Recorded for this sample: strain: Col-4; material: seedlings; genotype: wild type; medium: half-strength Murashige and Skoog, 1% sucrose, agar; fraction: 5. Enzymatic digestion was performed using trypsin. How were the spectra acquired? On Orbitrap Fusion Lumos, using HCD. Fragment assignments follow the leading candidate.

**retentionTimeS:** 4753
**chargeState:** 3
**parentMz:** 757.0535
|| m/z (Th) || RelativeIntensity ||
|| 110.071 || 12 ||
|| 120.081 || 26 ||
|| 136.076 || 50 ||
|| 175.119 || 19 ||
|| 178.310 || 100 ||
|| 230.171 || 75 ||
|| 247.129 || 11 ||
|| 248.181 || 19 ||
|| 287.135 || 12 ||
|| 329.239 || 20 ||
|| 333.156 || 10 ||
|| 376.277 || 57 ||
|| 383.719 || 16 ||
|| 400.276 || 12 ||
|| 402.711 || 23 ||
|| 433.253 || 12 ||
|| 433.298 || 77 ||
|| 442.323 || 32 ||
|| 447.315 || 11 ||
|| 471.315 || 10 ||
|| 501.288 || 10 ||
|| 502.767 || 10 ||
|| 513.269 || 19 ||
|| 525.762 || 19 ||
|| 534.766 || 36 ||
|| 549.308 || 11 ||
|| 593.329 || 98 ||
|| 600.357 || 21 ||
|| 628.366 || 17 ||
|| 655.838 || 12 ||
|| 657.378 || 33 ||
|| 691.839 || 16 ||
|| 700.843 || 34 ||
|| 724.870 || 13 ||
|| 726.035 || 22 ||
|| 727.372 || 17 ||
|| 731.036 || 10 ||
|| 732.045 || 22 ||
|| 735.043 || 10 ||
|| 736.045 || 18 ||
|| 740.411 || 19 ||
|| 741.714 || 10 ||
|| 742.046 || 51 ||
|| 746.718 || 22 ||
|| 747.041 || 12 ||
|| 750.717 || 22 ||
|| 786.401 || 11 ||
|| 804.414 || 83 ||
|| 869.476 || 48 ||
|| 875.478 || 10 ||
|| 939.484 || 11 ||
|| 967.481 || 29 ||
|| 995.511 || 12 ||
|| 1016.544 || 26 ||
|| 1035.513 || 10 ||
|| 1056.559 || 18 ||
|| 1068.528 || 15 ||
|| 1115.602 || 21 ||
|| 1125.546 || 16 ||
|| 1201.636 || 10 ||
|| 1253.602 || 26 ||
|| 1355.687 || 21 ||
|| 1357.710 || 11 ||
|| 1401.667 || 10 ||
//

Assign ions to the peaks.
376.277 [y1 +K[+229.1629]], 433.298 [y2 +G], 593.329 [y3 +C[+57.0215]], 869.476 [y5 +LY], 1016.544 [y6 +F], 1201.636 [y8 +GQ], 329.239 [b1 +[+229.1629]-V], 400.276 [b2 +A], 471.315 [b3 +A], 600.357 [b4 +E], 657.378 [b5 +G], 804.414 [b6 +M[+15.9949]], 967.481 [b7 +Y], 1068.528 [b8 +T], 1125.546 [b9 +G], 1253.602 [b10 +Q], 740.411 [b6-CH4SO], 786.401 [b6-H2O], 939.484 [a7], 287.135 [int TGQ], 333.156 [int GQF], 120.081 [imm. F], 136.076 [imm. Y], 230.171 [cleaved tag]

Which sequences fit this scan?
[+229.1629]-VAAEGM[+15.9949]YTGQFLYC[+57.0215]GK[+229.1629] (secure)

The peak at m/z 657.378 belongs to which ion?
The annotation at m/z 657.378 is b5, which stands for the first 5 residues (VAAEG), charge 1+.

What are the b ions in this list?
b1, b2, b3, b4, b5, b6, b7, b8, b9 and b10.

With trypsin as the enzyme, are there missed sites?
No, none.

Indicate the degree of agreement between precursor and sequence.
Against the calculated m/z of 757.0514, the error is +2.7 ppm.